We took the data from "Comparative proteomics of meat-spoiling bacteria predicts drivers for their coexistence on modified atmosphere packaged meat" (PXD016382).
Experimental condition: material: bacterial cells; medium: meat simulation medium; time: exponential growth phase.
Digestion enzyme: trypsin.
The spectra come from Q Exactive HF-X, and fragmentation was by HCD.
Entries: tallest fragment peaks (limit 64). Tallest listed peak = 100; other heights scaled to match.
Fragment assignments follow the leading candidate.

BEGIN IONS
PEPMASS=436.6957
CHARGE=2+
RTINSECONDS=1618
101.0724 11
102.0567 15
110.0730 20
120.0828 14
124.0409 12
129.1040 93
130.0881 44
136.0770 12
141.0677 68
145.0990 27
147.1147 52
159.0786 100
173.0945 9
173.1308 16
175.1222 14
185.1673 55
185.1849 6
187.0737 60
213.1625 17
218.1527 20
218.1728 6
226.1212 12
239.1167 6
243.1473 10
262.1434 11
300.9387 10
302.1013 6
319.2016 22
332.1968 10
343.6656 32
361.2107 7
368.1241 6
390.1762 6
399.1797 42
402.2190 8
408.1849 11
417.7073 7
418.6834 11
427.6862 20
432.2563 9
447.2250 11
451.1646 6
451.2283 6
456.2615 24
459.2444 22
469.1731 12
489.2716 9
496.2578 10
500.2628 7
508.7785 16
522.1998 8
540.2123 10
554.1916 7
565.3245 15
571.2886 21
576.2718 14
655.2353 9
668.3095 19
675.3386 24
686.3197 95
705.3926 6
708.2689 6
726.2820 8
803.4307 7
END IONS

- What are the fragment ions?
  159.0786  a2
686.3197  y6
129.1040  y1-18
187.0737  b2
147.1147  y1
130.0881  y1-17
399.1797  y7-18^2+
343.6656  y6^2+
145.0990  internal-TA-28
456.2615  y4
319.2016  y3
571.2886  y5
218.1527  y2
110.0730  imm(H)
427.6862  p-18^2+
668.3095  y6-18
102.0567  imm(E)
469.1731  internal-DDHT
408.1849  y7^2+
655.2353  b6
173.0945  internal-TA
726.2820  b7
554.1916  b5
302.1013  b3
708.2689  b7-18
368.1241  internal-DDH
239.1167  internal-HT

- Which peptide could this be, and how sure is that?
  GEDDHTAK (firm)

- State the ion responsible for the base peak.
  The ion a2 gives the peak at m/z 159.0786; it corresponds to the first 2 residues (GE), charge 1+, minus CO.